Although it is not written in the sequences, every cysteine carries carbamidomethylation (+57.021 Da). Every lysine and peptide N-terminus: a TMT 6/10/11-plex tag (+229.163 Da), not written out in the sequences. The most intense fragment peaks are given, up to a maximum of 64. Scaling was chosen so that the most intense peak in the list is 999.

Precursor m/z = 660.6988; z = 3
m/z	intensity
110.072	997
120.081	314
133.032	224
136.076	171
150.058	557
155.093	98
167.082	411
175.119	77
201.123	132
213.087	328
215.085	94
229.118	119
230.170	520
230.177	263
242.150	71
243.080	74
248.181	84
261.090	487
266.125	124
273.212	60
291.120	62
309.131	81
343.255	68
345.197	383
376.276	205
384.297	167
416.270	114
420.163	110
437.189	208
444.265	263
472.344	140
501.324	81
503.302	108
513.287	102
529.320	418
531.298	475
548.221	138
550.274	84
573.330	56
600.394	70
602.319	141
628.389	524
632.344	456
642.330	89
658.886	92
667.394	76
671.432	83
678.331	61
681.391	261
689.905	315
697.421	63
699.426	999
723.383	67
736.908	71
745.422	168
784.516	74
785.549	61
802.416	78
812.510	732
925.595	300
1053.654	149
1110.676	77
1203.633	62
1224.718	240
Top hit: LGEVALLQGNHQIVEM, 0.99
Modifications: only the fixed ones
Precursor mass error: +1.7 ppm
Bond coverage: 12 of 15
Protein: Coatomer subunit alpha (COPA, P53621)
Protein positions: 677-692
Observed mass: 1979.075 Da
Termini: one end was not made by the enzyme
Fragment matches: {"immonium H": 110.072, "y1": 150.058, "internal-EV-CO": 201.123, "internal-EV": 229.118, "cleaved tag": 230.170, "internal-LQ": 242.150, "y2-H2O": 261.090, "internal-HQ": 266.125, "internal-GNH": 309.131, "b1": 343.255, "internal-QGNH": 437.189, "a3": 501.324, "b3": 529.320, "a4": 600.394, "b4": 628.389, "a5": 671.432, "b11++": 681.391, "b5": 699.426, "b12-NH3++": 736.908, "b12++": 745.422, "a6": 784.516, "b6": 812.510, "b7": 925.595, "b8": 1053.654, "b9": 1110.676, "b10": 1224.718}

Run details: The sample was sourced from Homo sapiens. Methanol/chloroform precipitation, urea lysis, LysC/trypsin digestion, C18 SepPak desalting, TMT labelling, pooling, high-pH reversed-phase fractionation (8 fractions); Q Exactive HF. Conditions of this sample: run type: fraction series; material: cells; fraction: 4. The proteins had been digested by trypsin. Peptides were fragmented with HCD and the spectra were recorded on Q Exactive HF.